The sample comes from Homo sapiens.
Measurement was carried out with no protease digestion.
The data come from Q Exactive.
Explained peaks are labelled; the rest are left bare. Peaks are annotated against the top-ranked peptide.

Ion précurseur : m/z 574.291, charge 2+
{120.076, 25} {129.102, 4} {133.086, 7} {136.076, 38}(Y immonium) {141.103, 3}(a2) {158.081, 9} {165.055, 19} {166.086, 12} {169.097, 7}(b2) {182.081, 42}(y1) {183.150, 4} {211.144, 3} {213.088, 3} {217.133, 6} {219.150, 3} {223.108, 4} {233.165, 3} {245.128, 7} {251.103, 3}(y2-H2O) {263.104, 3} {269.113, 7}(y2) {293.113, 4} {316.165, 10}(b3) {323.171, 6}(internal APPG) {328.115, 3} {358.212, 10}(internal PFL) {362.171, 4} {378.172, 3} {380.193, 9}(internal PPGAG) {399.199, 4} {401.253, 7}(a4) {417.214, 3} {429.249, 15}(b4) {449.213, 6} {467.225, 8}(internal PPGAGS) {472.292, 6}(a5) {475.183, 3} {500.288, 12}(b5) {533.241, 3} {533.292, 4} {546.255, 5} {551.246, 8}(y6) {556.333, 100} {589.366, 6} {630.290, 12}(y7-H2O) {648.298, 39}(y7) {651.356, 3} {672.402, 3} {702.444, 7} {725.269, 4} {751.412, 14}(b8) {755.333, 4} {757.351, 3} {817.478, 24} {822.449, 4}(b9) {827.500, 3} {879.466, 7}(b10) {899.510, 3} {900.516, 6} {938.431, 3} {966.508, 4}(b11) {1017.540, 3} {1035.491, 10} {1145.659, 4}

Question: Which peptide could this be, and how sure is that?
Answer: APFLAPPGAGSY [strong]

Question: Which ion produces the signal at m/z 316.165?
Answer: Ion: b3. m/z: 316.165. Corresponds to the first 3 residues (APF), charge 1+.

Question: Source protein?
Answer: Proline-rich protein 12 (PRR12, Q9ULL5), residues 597 to 608.